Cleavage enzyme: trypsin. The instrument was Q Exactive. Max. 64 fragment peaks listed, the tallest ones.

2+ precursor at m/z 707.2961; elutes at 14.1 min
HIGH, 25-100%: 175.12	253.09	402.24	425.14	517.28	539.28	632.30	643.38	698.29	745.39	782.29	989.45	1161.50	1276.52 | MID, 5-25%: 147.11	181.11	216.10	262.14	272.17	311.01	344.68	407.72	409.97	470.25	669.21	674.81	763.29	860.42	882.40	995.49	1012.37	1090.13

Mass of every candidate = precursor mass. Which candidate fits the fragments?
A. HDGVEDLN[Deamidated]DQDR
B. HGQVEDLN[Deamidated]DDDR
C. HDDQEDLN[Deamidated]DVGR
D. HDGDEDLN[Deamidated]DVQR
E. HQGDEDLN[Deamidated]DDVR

Option D: HDGDEDLN[Deamidated]DVQR. Matches (b and y ions) = 4 for A, 2 for B, 4 for C, 14 for D and 2 for E.

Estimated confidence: 99%
Assigned peaks:
y(1): 175.12
b(2): 253.09
y(3): 402.24
b(4): 425.14
y(4): 517.28
y(5): 632.30
b(6): 669.21
p-H2O++: 698.29
y(6): 745.39
b(7): 782.29
y(7): 860.42
y(8): 989.45
b(9): 1012.37
y(10): 1161.50
y(11): 1276.52